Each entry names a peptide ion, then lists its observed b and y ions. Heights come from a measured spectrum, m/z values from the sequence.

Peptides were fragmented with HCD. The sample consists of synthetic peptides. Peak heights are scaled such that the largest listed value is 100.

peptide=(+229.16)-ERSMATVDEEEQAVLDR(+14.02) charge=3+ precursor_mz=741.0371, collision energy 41
[189.135,91] (y1) / [258.161,10] (b2^2) / [258.661,1] (y4^2) / [301.677,6] (b3^2) / [304.162,9] (y2) / [359.213,4] (b1) / [367.197,5] (b4^2) / [402.715,7] (b5^2) / [417.246,21] (y3) / [453.239,21] (b6^2) /
[502.773,10] (b7^2) / [515.314,3] (b2) / [516.314,19] (y4) / [551.772,2] (y9^2) / [560.287,100] (b8^2) / [587.351,30] (y5) / [624.808,30] (b9^2) / [689.330,28] (b10^2) / [715.410,20] (y6) / [733.386,3] (b4) /
[753.851,20] (b11^2) / [804.424,7] (b5) / [817.880,14] (b12^2) / [844.452,21] (y7) / [853.399,3] (b13^2) / [853.899,2] (y15^2) / [905.471,9] (b6) / [973.495,10] (y8) / [1004.540,3] (b7) / [1102.537,15] (y9) /
[1119.567,13] (b8) / [1217.564,10] (y10) / [1248.609,3] (b9) / [1316.633,2] (y11) / [1377.652,3] (b10) / [1417.681,1] (y12) / [1506.694,3] (b11)

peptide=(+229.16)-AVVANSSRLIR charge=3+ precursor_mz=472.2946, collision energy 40
[175.119,76] (y1) / [279.198,2] (y4^2) / [288.203,13] (y2) / [301.207,37] (b1) / [322.714,3] (y5^2) / [366.230,3] (y6^2) / [400.276,100] (b2) / [401.287,36] (y3) / [423.251,3] (y7^2) / [458.770,5] (y8^2) /
[499.344,68] (b3) / [507.798,28] (b8^2) / [508.304,22] (y9^2) / [557.838,14] (y10^2) / [564.340,7] (b9^2) / [570.381,36] (b4) / [620.882,11] (b10^2) / [644.420,3] (y5) / [684.424,10] (b5) / [731.452,2] (y6) /
[771.456,2] (b6) / [845.495,2] (y7) / [858.488,3] (b7) / [916.532,4] (y8) / [1015.601,2] (y9)

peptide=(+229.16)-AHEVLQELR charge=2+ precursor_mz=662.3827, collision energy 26
[175.119,41] (y1) / [288.203,100] (y2) / [301.207,43] (b1) / [333.692,8] (b4^2) / [390.234,4] (b5^2) / [417.246,4] (y3) / [438.266,19] (b2) / [454.264,12] (b6^2) / [512.283,15] (y8^2) / [518.785,36] (b7^2) /
[545.304,6] (y4) / [567.309,36] (b3) / [575.327,10] (b8^2) / [658.388,10] (y5) / [666.377,24] (b4) / [757.457,31] (y6) / [779.461,27] (b5) / [886.499,24] (y7) / [907.520,18] (b6) / [1023.558,53] (y8) /
[1036.562,77] (b7) / [1149.646,24] (b8)

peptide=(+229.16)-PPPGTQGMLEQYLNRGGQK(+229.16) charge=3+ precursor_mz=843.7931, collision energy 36
[327.223,6] (b1) / [376.276,21] (y1) / [424.276,3] (b2) / [504.334,4] (y2) / [561.356,3] (y3) / [578.350,3] (b4) / [618.377,19] (y4) / [646.867,20] (y9^2) / [679.398,5] (b5) / [807.456,4] (b6) /
[833.451,4] (y12^2) / [861.962,5] (y13^2) / [864.478,13] (b7) / [888.521,3] (y6) / [925.991,6] (y14^2) / [956.501,4] (b15^2) / [976.515,5] (y15^2) / [995.518,17] (b8) / [1001.605,3] (y7) / [1005.025,12] (y16^2) /
[1013.523,4] (b17^2) / [1053.552,54] (y17^2) / [1077.552,3] (b18^2) / [1102.078,100] (y18^2) / [1108.602,5] (b9) / [1164.669,6] (y8) / [1237.645,12] (b10) / [1292.727,10] (y9) / [1365.703,5] (b11) / [1421.770,7] (y10) /
[1528.767,4] (b12) / [1534.854,6] (y11) / [1722.916,6] (y13)

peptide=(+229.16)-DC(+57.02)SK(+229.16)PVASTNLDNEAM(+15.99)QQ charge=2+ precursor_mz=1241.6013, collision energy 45
[147.076,23] (y1) / [275.135,16] (y2) / [345.197,100] (b1) / [422.170,13] (y3) / [505.228,42] (b2) / [592.260,41] (b3) / [702.881,20] (b9^2) / [759.903,58] (b10^2) / [816.445,12] (b11^2) / [873.958,27] (b12^2) /
[930.980,11] (b13^2) / [949.518,69] (b4) / [995.501,6] (b14^2) / [1046.570,14] (b5) / [1145.639,18] (b6) / [1216.676,8] (b7) / [1518.799,6] (b10)

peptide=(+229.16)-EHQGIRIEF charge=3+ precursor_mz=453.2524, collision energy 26
[166.086,29] (y1) / [248.639,21] (b2^2) / [312.669,31] (b3^2) / [341.180,14] (b4^2) / [359.213,32] (b1) / [431.743,5] (y7^2) / [475.772,10] (b6^2) / [496.272,100] (b2) / [500.272,2] (y8^2) / [532.314,4] (b7^2) /
[564.314,10] (y4) / [596.835,30] (b8^2) / [624.330,2] (b3) / [677.398,14] (y5) / [734.420,86] (y6) / [862.478,21] (y7)

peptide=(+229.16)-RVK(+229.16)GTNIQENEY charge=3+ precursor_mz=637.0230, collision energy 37
[182.081,31] (y1) / [193.639,2] (b1^2) / [386.271,4] (b1) / [421.802,4] (b3^2) / [450.313,3] (b4^2) / [485.340,2] (b2) / [500.837,4] (b5^2) / [557.858,90] (b6^2) / [614.401,49] (b7^2) / [678.430,100] (b8^2) /
[742.951,74] (b9^2) / [799.973,73] (b10^2) / [864.494,13] (b11^2) / [1114.710,8] (b6) / [1227.794,6] (b7)